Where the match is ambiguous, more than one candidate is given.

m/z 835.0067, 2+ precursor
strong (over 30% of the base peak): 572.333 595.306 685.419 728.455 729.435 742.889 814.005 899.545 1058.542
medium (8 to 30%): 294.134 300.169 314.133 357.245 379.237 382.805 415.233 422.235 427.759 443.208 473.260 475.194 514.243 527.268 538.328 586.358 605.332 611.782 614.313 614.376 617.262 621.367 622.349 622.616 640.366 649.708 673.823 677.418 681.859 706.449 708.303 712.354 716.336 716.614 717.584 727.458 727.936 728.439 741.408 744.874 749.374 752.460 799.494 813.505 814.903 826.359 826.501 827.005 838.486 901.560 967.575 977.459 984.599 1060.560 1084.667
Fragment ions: 357.245 -> y3, 572.333 -> y6, 685.419 -> y7, 899.545 -> y9, 677.418 -> y13 2+, 727.936 -> y14 2+, 984.599 -> b9, 640.366 -> b6-NH3, 752.460 -> b7-H2O, 967.575 -> b9-NH3, 826.501 -> parent-NH3 2+, 728.439 -> y14 2+ isotope, 827.005 -> parent-NH3 2+ isotope
Top hit: LTTVK(carb)ALTLIAGSPLK
Est. probability: 0.40
Alternative assignments: n/a

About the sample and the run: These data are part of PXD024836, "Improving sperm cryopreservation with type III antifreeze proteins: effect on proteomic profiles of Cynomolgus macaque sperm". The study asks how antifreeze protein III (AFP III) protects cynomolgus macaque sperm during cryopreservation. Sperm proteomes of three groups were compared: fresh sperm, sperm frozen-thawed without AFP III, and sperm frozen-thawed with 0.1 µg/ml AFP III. The sample: organism: Macaca fascicularis; material: sperm. Proteins were digested with trypsin. Measured on timsTOF Pro.